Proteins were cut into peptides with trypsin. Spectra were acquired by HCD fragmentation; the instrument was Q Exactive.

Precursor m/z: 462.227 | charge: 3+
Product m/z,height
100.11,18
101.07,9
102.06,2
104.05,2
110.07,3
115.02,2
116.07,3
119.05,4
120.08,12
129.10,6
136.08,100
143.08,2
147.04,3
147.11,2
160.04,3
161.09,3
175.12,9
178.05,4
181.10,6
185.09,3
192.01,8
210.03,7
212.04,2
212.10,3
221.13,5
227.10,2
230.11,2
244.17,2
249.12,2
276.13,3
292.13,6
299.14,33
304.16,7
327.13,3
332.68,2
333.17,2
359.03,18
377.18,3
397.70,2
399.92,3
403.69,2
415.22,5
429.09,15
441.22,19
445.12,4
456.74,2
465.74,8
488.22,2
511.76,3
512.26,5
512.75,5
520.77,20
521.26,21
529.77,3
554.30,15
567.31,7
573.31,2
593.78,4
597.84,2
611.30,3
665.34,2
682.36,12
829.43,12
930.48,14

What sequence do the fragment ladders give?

Precursor m/z 462.227, charge 3+, neutral mass 1383.659 Da.

y ladder, starting at 19.018 for water plus a proton, read from the C-terminus:
y1 175.12: +156.10 = R
y2 304.16: +129.04 = E
y3 441.22: +137.06 = H
y4 554.30: +113.08 = L/I
y5 682.36: +128.06 = Q
y6 829.43: +147.07 = F
y7 930.48: +101.05 = T
From the last y ion to the intact peptide (MH+): 454.19 = a gap that this step does not resolve

Combined: <454.19>TFQLHER. These steps give only the mass of each gap. Read L as L or I.

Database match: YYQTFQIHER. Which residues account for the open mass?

- YYQ: calculated 454.185, observed 454.19
Total: 1383.657 Da calculated, 1383.659 Da from the precursor.

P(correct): 99%
Peaks accounted for:
* 101.07 = Imm-Q
* 102.06 = Imm-E
* 110.07 = Imm-H
* 120.08 = Imm-F
* 136.08 = Imm-Y
* 175.12 = y1
* 212.10 = internal-QT-H2O
* 221.13 = internal-TF-CO
* 230.11 = internal-QT
* 249.12 = internal-TF
* 276.13 = internal-FQ
* 292.13 = internal-YQ
* 299.14 = a2
* 304.16 = y2
* 327.13 = b2
* 332.68 = y5-H2O²⁺
* 333.17 = y5-NH3²⁺
* 377.18 = internal-QTF
* 415.22 = y6²⁺
* 441.22 = y3
* 456.74 = y7-H2O²⁺
* 465.74 = y7²⁺
* 520.77 = y8-H2O²⁺
* 521.26 = y8-NH3²⁺
* 529.77 = y8²⁺
* 554.30 = y4
* 611.30 = y9²⁺
* 665.34 = y5-NH3
* 682.36 = y5
* 829.43 = y6
* 930.48 = y7